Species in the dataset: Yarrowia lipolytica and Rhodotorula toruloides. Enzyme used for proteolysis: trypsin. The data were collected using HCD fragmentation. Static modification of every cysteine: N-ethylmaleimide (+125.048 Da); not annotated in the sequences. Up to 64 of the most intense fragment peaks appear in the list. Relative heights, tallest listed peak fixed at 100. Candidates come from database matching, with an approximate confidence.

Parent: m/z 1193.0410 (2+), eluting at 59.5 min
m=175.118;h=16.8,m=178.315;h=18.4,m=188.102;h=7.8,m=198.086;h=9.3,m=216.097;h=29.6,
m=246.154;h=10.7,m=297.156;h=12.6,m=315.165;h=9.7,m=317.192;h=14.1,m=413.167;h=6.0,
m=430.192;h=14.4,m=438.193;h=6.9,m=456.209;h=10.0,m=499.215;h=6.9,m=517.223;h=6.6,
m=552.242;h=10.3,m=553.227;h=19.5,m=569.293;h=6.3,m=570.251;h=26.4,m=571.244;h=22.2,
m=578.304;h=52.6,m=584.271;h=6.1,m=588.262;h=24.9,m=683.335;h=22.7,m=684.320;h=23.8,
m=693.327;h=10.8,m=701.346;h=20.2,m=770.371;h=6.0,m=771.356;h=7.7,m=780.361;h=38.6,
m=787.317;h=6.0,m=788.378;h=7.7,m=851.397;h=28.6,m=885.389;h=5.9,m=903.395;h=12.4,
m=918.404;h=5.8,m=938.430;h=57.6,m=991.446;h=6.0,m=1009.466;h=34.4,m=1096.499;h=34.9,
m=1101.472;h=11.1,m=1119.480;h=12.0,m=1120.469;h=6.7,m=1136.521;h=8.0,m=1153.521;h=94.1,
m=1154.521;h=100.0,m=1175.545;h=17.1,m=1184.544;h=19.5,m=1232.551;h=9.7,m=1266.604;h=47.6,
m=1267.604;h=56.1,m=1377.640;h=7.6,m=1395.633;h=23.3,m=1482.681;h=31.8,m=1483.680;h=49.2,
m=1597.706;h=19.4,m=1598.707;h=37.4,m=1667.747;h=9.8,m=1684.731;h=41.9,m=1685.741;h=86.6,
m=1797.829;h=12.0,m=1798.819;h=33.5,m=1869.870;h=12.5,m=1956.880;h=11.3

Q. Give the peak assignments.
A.
m/z 175.118: y1
m/z 188.102: a2
m/z 198.086: b2-H2O
m/z 216.097: b2
m/z 246.154: y2
m/z 297.156: b3-H2O
m/z 315.165: b3
m/z 317.192: y3
m/z 413.167: b4-NH3
m/z 430.192: b4
m/z 499.215: b5-H2O
m/z 517.223: b5
m/z 570.251: b6-H2O
m/z 578.304: y6
m/z 588.262: b6
m/z 683.335: b7-H2O
m/z 684.320: b7-NH3
m/z 693.327: y7
m/z 701.346: b7
m/z 770.371: b8-H2O
m/z 771.356: b8-NH3
m/z 780.361: y8
m/z 788.378: b8
m/z 851.397: y9
m/z 885.389: b9-H2O
m/z 903.395: b9
m/z 938.430: y10
m/z 991.446: y11-H2O
m/z 1009.466: y11
m/z 1096.499: y12
m/z 1101.472: b11-H2O
m/z 1119.480: b11
m/z 1153.521: y13
m/z 1154.521: y13 13C
m/z 1232.551: b12
m/z 1266.604: y14
m/z 1267.604: y14 13C
m/z 1377.640: y15-H2O
m/z 1395.633: y15
m/z 1482.681: y16
m/z 1483.680: y16 13C
m/z 1597.706: y17
m/z 1598.707: y17 13C
m/z 1684.731: y18
m/z 1797.829: y19

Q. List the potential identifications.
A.
1. NTVDSALSDSELGSASASDGGFAAR: secure

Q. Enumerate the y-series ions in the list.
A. y1, y2, y3, y6, y7, y8, y9, y10, y11, y12, y13, y14, y15, y16, y17, y18 and y19.